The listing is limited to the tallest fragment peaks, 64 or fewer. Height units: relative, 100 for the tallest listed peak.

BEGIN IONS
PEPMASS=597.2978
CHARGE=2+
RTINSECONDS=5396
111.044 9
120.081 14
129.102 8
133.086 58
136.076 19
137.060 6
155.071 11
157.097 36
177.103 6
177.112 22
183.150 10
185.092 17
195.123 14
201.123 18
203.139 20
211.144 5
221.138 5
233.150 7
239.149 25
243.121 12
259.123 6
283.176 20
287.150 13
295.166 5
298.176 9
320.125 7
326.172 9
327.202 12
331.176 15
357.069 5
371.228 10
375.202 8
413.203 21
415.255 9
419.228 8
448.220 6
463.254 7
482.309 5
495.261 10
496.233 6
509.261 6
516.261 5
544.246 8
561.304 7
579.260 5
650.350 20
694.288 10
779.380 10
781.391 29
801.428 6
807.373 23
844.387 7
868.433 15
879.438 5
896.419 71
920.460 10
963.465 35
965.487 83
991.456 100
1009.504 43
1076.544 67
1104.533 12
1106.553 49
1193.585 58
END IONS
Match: SPLDMKDGFLA
Estimated confidence: very high, 99%
PTMs: none
Elemental formula: C53H84N12O17S
Monoisotopic mass: 1192.5798 Da
Matched intensity: 54%
Bond coverage: 8 of 10
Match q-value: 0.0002
Protein's organism: Homo sapiens
Residues whose order the peaks leave open: K6-G8
Annotation:
120.081 → imm. F
157.097 → a2
185.092 → b2
203.139 → y2
298.176 → b3
320.125 → int(DGF)
326.172 → int(PLD)
413.203 → b4
448.220 → int(KDGF)
496.233 → b9^2
544.246 → b5
650.350 → y6
781.391 → y7
844.387 → b8
896.419 → y8
963.465 → a9
991.456 → b9
1009.504 → y9
1076.544 → a10
1104.533 → b10
1106.553 → y10
1193.585 → precursor

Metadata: Source organism: Homo sapiens. The sample: material: primary tumor tissue (colon); clinical group: colorectal adenocarcinoma; extract: HLA class I peptides (W6/32 immunoprecipitation). Protease digestion: not performed. The measurements were made on Orbitrap Ascend.